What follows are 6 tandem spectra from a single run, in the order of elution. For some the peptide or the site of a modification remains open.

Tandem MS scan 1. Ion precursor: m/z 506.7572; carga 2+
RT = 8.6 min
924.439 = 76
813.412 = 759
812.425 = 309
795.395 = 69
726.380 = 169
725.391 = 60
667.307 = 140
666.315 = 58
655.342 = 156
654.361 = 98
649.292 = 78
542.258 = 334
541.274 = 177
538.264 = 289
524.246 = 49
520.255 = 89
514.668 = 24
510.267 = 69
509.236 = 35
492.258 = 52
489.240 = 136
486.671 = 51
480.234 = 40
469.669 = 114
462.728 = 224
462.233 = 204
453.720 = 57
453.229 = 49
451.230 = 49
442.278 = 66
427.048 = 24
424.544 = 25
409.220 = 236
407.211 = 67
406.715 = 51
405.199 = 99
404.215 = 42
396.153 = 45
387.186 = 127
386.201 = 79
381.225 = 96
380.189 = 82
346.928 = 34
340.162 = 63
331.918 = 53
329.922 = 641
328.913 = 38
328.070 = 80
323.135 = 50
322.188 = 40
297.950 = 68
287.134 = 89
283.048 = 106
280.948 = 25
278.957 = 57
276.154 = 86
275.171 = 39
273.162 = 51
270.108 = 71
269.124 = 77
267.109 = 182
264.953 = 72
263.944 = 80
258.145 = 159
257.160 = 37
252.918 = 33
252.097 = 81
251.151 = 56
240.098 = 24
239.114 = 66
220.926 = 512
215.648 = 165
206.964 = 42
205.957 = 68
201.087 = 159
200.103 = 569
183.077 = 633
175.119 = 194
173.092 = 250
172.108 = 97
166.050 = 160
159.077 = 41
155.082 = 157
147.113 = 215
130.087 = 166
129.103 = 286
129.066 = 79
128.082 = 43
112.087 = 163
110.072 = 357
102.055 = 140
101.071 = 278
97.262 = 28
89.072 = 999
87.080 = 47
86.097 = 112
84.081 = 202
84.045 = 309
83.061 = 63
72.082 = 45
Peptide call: AQSALHEQ(deam)K (strong, 85%)
Modified residues: deamidation on Q8
Formula: C42H69N13O16
Cleavages seen: 7 of 8
Order not fixed by the main ion series: A1-Q2
Matched peaks:
- 813.412: y7
- 183.077: b2-17
- 200.103: b2
- 110.072: H immonium
- 542.258: y4
- 84.045: E-18 immonium
- 129.103: y1-18
- 101.071: Q immonium
- 409.220: int SALH
- 462.728: y8-17^2+
- 147.113: y1
- 462.233: y8-18^2+
- 84.081: K-17 immonium
- 726.380: y6
- 130.087: y1-17
- 258.145: y2-18
- 655.342: y5
- 102.055: E immonium
- 387.186: y3-18
- 86.097: L/I immonium
- 405.199: y3
- 172.108: a2
- 287.134: b3
- 276.154: y2
- 269.124: b3-18
- 924.439: y8-17
- 270.108: b3-17
- 795.395: y7-18
- 407.211: y7^2+
- 340.162: b4-18
- 524.246: y4-18
- 451.230: int ALHE
- 396.153: int HEQ(deam)
- 322.188: int ALH
- 509.236: int LHEQ(deam)

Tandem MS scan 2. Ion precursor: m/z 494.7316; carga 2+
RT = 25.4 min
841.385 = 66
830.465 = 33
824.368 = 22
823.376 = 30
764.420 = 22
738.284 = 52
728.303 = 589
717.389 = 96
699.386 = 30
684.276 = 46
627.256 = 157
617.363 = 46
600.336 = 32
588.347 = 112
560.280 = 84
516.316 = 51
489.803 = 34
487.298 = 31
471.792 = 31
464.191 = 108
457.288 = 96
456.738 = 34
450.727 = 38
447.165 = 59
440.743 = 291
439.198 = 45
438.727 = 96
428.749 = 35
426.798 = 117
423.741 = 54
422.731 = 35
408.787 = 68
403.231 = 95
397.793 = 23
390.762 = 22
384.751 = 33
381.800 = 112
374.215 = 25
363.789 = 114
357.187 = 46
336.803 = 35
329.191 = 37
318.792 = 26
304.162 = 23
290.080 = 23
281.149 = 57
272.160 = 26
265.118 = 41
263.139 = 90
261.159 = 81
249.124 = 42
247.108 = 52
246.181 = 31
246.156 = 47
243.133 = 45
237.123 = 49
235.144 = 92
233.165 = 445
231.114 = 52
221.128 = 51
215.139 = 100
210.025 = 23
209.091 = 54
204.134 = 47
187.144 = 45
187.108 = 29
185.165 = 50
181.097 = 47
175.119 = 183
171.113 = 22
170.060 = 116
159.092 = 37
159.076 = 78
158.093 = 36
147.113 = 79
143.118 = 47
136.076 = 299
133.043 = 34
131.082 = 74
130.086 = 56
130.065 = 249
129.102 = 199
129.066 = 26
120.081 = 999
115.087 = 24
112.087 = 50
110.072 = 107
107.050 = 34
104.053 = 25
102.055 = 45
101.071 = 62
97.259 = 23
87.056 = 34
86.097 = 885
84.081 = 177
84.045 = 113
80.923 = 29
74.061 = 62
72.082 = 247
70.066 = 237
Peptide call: FLTYC(cam)ER (very strong, 99%)
Modified residues: carbamidomethylation on C5
Formula: C44H65N11O13S
Cleavages seen: 6 of 6
Order not fixed by the main ion series: none
Matched peaks:
- 120.081: F immonium
- 86.097: L/I immonium
- 728.303: y5
- 233.165: a2
- 136.076: Y immonium
- 175.119: y1
- 627.256: y4
- 84.045: E-18 immonium
- 464.191: y3
- 215.139: int LT
- 261.159: b2
- 841.385: y6
- 74.061: T immonium
- 447.165: y3-17
- 247.108: int TY-18
- 112.087: R-17 immonium
- 237.123: int TY-28
- 187.144: int LT-28
- 102.055: E immonium
- 265.118: int TY
- 158.093: y1-17
- 133.043: C(cam) immonium
- 823.376: y6-18
- 290.080: int C(cam)E
- 304.162: y2
- 824.368: y6-17

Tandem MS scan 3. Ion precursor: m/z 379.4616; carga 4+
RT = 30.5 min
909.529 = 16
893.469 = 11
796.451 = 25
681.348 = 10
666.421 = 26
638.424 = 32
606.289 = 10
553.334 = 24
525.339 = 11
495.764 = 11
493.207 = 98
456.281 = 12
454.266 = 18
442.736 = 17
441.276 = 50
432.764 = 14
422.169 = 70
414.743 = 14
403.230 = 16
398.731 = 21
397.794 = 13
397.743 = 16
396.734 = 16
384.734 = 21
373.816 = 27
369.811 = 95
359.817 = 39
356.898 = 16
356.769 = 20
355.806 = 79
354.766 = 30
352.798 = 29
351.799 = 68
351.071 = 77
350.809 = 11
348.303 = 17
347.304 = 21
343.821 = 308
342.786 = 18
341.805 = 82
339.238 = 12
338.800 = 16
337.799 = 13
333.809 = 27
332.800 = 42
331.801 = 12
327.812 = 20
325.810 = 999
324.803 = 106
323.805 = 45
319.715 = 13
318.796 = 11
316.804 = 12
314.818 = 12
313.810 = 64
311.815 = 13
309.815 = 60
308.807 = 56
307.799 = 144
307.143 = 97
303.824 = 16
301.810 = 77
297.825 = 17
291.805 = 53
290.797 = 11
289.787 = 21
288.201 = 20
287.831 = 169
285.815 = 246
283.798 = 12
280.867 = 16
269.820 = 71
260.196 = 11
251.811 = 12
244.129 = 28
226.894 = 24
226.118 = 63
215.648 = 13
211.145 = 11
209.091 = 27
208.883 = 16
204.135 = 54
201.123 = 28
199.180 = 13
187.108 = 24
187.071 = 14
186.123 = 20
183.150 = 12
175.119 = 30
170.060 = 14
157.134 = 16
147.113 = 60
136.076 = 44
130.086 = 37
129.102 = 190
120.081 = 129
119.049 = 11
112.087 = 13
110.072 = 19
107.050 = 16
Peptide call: DKPLKDVIIADCGK (strong, 90%)
Modified residues: none
Formula: C66H115N17O21S
Cleavages seen: 9 of 13
Order not fixed by the main ion series: D1-K2, P3-L4, K5-V7
Matched peaks:
- 129.102: y1-18
- 493.207: y5
- 307.143: y3
- 422.169: y4
- 226.118: b2-18
- 147.113: y1
- 204.135: y2
- 130.086: y1-17
- 244.129: b2
- 796.451: b7
- 187.108: y2-17
- 398.731: b7^2+
- 186.123: y2-18
- 454.266: b4
- 606.289: y6

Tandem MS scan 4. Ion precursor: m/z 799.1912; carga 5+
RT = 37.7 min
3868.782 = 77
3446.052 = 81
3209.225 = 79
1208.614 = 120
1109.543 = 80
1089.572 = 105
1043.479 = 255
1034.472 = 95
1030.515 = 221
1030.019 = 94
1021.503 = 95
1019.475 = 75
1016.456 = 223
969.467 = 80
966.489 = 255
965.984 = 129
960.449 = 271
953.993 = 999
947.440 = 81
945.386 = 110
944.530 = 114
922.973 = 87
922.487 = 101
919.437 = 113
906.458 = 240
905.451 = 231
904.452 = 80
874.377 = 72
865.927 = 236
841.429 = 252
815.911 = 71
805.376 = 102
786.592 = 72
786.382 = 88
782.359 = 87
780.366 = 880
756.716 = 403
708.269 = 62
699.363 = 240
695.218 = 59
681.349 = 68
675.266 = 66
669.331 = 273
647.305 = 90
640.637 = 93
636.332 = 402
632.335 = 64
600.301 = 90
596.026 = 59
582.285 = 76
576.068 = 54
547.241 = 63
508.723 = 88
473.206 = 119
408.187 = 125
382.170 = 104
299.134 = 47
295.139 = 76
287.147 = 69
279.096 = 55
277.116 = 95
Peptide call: YSSHAEAQAAINALHGSQTM(ox)PGASSSLVVKFADTDKER at M+1 (weak, 55%)
Matched peaks:
- 953.993: y18^2+
- 636.332: y18^3+
- 960.449: b19-18^2+
- 841.429: y15^2+
- 1016.456: b10
- 1208.614: y10
- 473.206: b9^2+
- 1034.472: b20-17^2+
- 508.723: b10^2+
- 1109.543: y9
- 969.467: b19^2+
- 874.377: b8
- 675.266: b6

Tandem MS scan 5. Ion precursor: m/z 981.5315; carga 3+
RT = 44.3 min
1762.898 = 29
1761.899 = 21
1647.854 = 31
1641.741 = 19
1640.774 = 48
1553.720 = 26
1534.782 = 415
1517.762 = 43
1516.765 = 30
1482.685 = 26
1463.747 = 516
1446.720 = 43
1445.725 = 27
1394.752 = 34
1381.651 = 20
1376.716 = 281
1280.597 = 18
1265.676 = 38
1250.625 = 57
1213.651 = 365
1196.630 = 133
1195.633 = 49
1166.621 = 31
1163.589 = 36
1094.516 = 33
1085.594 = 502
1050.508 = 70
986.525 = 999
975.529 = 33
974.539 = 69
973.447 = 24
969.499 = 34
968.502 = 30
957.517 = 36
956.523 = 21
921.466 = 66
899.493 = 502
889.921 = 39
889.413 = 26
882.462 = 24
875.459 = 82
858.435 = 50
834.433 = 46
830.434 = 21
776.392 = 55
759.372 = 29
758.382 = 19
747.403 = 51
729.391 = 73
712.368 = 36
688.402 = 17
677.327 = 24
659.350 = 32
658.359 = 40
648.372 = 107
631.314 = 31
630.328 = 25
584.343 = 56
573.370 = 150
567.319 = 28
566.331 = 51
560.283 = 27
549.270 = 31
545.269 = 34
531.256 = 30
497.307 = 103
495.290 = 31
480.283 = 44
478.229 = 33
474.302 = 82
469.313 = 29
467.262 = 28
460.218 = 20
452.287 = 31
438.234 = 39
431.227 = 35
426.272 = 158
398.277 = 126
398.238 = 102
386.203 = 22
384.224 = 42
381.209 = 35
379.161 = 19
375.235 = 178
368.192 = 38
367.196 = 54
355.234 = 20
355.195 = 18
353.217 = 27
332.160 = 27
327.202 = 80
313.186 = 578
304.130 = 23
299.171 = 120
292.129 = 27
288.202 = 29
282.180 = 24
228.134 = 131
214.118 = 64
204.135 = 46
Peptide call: NVALLSQLYHSPARRFGGPVHHQAQR at M+3 (weak, 60%)
Matched peaks:
- 1376.716: b13-18
- 398.238: b4
- 875.459: y7
- 214.118: b2
- 776.392: y6
- 858.435: y7-17
- 438.234: y7^2+
- 381.209: b4-17
- 969.499: y17^2+
- 1394.752: b13
- 975.529: b18-18^2+
- 759.372: y6-17

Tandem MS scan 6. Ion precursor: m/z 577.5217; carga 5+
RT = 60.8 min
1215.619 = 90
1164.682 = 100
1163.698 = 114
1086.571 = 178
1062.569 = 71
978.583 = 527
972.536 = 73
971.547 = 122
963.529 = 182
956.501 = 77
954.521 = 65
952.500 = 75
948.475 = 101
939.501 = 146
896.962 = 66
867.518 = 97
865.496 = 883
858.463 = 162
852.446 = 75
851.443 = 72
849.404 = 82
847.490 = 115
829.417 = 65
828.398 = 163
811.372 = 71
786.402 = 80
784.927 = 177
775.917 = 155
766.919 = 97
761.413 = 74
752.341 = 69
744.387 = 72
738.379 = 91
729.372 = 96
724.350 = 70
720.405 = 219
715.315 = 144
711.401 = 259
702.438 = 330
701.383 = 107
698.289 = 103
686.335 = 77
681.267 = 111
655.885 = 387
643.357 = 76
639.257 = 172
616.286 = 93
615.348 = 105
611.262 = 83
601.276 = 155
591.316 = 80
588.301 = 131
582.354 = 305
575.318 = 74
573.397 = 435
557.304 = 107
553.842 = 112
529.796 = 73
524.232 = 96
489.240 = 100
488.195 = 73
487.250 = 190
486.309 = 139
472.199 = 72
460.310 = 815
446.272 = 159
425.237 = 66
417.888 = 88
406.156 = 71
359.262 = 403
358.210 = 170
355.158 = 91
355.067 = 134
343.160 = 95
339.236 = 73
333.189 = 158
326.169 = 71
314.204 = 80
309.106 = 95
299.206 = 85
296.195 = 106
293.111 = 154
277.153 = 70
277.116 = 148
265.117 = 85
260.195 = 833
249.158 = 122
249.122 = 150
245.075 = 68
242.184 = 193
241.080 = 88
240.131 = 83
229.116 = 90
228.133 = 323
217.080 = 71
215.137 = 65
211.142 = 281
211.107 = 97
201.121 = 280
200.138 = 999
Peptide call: NLDEKDLKPLFEEFGKIYELTVLK at M+2 (very strong, 99%)
Modified residues: none
Formula: C135H213N29O40
Cleavages seen: 20 of 23
Order not fixed by the main ion series: N1-L2, P9-L10, L23-K24
Matched peaks:
- 200.138: a2
- 865.496: y7
- 260.195: y2
- 460.310: y4
- 978.583: y8
- 573.397: y5
- 359.262: y3
- 655.885: y11^2+
- 702.438: y6
- 228.133: b2
- 582.354: y10^2+
- 211.142: int PL
- 201.121: int TV
- 711.401: y12-18^2+
- 720.405: y12^2+
- 242.184: y2-18
- 487.250: int PLFE
- 963.529: y16^2+
- 784.927: y13^2+
- 358.210: int PLF
- 828.398: b7
- 858.463: y14^2+
- 446.272: int FGKI
- 333.189: int FGK
- 775.917: y13-18^2+
- 293.111: int YE
- 249.122: int FE-28
- 277.116: int FE
- 715.315: b6
- 249.158: int IY-28
- 847.490: y7-18
- 1163.698: y10
- 553.842: y9^2+
- 296.195: int LTV-18
- 698.289: b6-17
- 211.107: b2-17
- 343.160: b3
- 229.116: int LD
- 265.117: int YE-28
- 299.206: int GKI
- 786.402: b13^2+
- 314.204: int LTV
- 956.501: b8
- 952.500: b16^2+
- 761.413: y19^3+
- 339.236: int LKP
- 488.195: int DEKD
- 472.199: b4
- 811.372: b7-17
- 406.156: int FEE
- 217.080: int DE-28
- 277.153: int IY
- 245.075: int DE
- 215.137: int LT
- 954.521: y16-18^2+

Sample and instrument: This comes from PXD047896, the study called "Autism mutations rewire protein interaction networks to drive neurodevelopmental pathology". Source species: Homo sapiens. Sample conditions: method: Orbitrap Fusion Lumos, label-free. Cleaved with trypsin. Precursors were fragmented using HCD.